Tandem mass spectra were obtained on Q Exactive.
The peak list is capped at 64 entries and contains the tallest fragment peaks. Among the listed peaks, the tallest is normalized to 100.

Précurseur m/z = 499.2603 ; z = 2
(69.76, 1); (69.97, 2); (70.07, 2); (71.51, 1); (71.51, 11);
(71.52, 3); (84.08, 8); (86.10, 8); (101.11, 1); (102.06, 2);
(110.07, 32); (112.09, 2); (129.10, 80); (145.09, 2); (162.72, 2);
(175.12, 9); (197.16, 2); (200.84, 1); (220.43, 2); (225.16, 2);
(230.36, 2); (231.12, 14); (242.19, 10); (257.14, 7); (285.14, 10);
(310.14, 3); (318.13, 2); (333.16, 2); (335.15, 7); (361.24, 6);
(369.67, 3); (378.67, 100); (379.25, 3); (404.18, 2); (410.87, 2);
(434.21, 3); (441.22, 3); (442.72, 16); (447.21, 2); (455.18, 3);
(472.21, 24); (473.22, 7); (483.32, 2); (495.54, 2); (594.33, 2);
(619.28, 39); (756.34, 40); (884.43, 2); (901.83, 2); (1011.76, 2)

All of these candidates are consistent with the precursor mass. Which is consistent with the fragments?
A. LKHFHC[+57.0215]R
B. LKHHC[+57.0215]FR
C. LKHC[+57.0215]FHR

Candidate A.

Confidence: almost certain, 99%
What each peak is: 84.08 imm(K-NH3); 86.10 imm(L/I); 101.11 imm(K); 110.07 imm(H); 112.09 imm(R-NH3); 175.12 y(1); 225.16 b(2)-NH3; 242.19 b(2); 257.14 int. HF-CO; 285.14 int. HF; 310.14 y(4)++; 318.13 y(2)-NH3; 335.15 y(2); 361.24 b(3)-H2O; 378.67 y(5)++; 379.25 b(3); 434.21 y(6)-NH3++; 442.72 y(6)++; 455.18 y(3)-NH3; 472.21 y(3); 473.22 y(3) isotope; 619.28 y(4); 756.34 y(5); 884.43 y(6)